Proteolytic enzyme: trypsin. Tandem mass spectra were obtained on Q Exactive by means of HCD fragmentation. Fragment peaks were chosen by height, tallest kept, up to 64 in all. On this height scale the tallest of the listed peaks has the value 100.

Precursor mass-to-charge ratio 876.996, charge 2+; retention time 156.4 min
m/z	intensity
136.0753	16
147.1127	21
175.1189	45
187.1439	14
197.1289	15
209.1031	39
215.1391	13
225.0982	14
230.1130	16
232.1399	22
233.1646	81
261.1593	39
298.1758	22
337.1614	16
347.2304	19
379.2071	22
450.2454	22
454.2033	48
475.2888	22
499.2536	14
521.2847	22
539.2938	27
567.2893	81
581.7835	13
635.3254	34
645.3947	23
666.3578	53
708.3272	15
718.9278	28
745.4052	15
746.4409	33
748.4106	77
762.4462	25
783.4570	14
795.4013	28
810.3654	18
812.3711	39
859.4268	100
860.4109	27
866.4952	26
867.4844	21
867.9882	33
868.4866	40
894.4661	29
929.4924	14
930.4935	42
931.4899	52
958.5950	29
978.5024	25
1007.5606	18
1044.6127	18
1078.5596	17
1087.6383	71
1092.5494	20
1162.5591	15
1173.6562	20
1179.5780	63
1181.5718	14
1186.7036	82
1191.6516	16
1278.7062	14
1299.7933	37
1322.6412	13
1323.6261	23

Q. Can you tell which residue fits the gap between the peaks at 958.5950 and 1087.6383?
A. They sit 129.0433 apart, and that matches glutamate (E) (residue mass 129.0426).

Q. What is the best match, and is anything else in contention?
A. TQSHLVEVLTGIQTVK
Match probability: 0.99

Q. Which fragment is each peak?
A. 147.1127 y1 | 230.1130 b2 | 347.2304 y3 | 454.2033 b4 | 475.2888 y4 | 539.2938 a5 | 567.2893 b5 | 645.3947 y6 | 666.3578 b6 | 718.9278 y13²⁺ | 745.4052 b14-H2O²⁺ | 746.4409 y7 | 762.4462 y14²⁺ | 795.4013 b7 | 867.9882 prec-H2O²⁺ | 868.4866 prec-NH3²⁺ | 894.4661 b8 | 958.5950 y9 | 1007.5606 b9 | 1087.6383 y10 | 1186.7036 y11 | 1278.7062 b12 | 1299.7933 y12

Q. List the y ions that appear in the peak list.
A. y1, y3, y4, y6, y7, y9, y10, y11, y12, y13 and y14.

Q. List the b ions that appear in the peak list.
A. b2, b4, b5, b6, b7, b8, b9 and b12.